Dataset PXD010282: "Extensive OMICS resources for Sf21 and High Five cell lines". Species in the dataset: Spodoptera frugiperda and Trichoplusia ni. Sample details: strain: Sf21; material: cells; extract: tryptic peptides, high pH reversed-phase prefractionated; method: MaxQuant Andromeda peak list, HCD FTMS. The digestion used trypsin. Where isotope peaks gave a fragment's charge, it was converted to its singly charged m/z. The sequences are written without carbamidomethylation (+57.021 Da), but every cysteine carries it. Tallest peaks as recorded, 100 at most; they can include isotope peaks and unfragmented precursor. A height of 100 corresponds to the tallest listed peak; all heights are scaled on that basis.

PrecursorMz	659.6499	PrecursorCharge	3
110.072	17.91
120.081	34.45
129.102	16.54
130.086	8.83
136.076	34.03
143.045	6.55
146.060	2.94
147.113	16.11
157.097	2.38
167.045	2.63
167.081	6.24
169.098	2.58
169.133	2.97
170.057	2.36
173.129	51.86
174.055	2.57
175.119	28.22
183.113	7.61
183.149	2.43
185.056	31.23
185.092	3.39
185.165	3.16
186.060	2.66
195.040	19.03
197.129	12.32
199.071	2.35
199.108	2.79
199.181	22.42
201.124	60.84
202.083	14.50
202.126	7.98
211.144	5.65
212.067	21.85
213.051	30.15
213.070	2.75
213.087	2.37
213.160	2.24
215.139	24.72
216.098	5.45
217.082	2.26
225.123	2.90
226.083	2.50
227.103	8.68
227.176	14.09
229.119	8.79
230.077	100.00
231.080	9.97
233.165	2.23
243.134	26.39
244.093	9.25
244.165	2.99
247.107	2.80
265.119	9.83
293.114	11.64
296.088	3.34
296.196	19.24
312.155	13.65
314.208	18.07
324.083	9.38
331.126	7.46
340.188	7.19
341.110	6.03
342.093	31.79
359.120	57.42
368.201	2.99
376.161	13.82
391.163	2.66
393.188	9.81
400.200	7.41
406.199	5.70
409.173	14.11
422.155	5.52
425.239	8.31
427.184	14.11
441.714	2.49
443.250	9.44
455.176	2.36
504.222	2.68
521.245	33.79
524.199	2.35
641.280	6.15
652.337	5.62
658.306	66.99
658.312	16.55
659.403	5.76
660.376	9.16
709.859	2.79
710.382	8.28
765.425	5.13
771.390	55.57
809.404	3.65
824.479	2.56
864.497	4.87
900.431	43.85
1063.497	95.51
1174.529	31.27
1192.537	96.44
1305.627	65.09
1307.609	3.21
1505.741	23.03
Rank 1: DNEISLIEYELHQW[Dioxidation]R [90%]
Calculated mass: 1975.9276 Da
Error: +0.2 ppm
Share of listed intensity explained: 72%
Cleavages seen: 12 of 14
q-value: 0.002
Protein: Acyl-coenzyme A oxidase (LOC118266912, A0A9R0D114)
Position in protein: 342-356
Organism: Spodoptera frugiperda
Order not fixed by the main ion series: D1-N2, L11-H12
Labelled peaks: y1 175.119 | y2 393.188 | y3 521.245 | y5 771.390 | y6 900.431 | y7 1063.497 | y8 1192.537 | y9 1305.627 | y10(2+) 709.859 | y11 1505.741 | b2 230.077 | b3 359.120 | y2-NH3 376.161 | y3-NH3 504.222 | y4-NH3 641.280 | y6-H2O(2+) 441.714 | y8-H2O 1174.529 | b2-H2O 212.067 | b2-NH3 213.051 | b3-H2O 341.110 | b3-NH3 342.093 | b4-NH3 455.176 | a2 202.083 | a3 331.126 | int(IS-CO) 173.129 | int(IS-H2O) 183.113 | int(LI-CO) 199.181 | int(IS) 201.124 | int(EI-CO) 215.139 | int(NE-CO) 216.098 | int(EI-H2O) 225.123 | int(NE-H2O) 226.083 | int(LI) 227.176 | int(EI) 243.134 | int(NE) 244.093 | int(EY-CO) 265.119 | int(EY) 293.114 | int(ISL-H2O) 296.196 | int(ISL) 314.208 | int(IEY) 406.199 | int(EYE) 422.155 | int(EISL) 443.250 | imm H 110.072 | imm Y 136.076 | int(IS)+i 202.126 | b2-H2O+i 213.070 | b2+i 231.080